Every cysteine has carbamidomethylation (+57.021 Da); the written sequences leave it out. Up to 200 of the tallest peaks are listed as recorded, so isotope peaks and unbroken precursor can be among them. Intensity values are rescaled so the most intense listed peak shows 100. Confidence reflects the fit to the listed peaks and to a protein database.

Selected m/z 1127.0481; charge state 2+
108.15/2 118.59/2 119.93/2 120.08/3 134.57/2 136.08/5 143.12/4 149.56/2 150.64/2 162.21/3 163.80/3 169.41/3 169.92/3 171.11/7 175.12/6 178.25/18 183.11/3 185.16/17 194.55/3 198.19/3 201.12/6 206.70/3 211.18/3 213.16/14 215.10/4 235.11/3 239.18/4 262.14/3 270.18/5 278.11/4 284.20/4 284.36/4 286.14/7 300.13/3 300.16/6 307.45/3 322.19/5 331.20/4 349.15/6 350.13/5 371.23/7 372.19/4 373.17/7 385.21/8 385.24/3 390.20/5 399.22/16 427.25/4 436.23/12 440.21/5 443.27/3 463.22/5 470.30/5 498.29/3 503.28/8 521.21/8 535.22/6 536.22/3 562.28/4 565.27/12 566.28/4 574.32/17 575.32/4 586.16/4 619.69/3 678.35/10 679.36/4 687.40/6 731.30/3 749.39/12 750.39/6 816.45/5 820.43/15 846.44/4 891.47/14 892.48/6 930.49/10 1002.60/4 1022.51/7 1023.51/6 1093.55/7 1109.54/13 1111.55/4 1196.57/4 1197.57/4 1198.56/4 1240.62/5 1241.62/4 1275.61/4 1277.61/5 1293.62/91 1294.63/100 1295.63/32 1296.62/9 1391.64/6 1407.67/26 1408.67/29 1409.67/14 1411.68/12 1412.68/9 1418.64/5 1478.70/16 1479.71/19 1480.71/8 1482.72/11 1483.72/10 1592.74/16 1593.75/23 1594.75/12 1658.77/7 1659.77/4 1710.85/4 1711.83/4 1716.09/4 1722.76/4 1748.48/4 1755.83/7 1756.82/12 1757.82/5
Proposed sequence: LVVDAYNANPSSMAAAIENFR
Confidence: 99%
Modifications: none
Chemical formula: C98H153N27O32S
Matched intensity: 60%
From protein: UDP-N-acetylmuramoyl-tripeptide--D-alanyl-D-alanine ligase (murF, A0A2A6EIR3)
Residues: 319-339
Organism: Prevotella intermedia
Observed mass: 2252.082 Da
Stretches of unproven order: L1-V2, V3-D4
Peak annotations: 1294.63 (y12 M+1), 1293.62 (y12), 1295.63 (y12 M+2), 1408.67 (y13 M+1), 1407.67 (y13), 1593.75 (y15 M+1), 1479.71 (y14 M+1), 185.16 (a2), 1478.70 (y14), 1592.74 (y15), 820.43 (y7), 213.16 (b2), 1409.67 (y13 M+2), 891.47 (y8), 1109.54 (y10), 565.27 (y4), 1594.75 (y15 M+2), 436.23 (y3), 749.39 (y6), 678.35 (y5), 1480.71 (y14 M+2), 385.21 (int VVDA), 286.14 (int VDA), 1022.51 (y9), 892.48 (y8 M+1), 349.15 (int AYN), 750.39 (y6 M+1), 1023.51 (y9 M+1), 175.12 (y1), 136.08 (immonium Y), 350.13 (int DAY), 322.19 (y2), 470.30 (a5), 1196.57 (y11), 1197.57 (y11 M+1), 427.25 (b4), 1198.56 (y11 M+2), 1275.61 (y12-H2O), 566.28 (y4 M+1), 846.44 (b8), 679.36 (y5 M+1), 498.29 (b5), 120.08 (immonium F)

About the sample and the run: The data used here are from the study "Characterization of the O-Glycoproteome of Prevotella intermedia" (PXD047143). This sample is of Prevotella intermedia ATCC 25611 = DSM 20706 origin. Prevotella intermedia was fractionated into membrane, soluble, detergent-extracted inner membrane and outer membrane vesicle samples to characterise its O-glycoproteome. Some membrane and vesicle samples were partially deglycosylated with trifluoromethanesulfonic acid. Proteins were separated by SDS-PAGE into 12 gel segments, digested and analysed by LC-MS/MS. Conditions of this sample: strain: ATCC 25611. The digesting enzyme was trypsin. Source instrument: Orbitrap Fusion Lumos.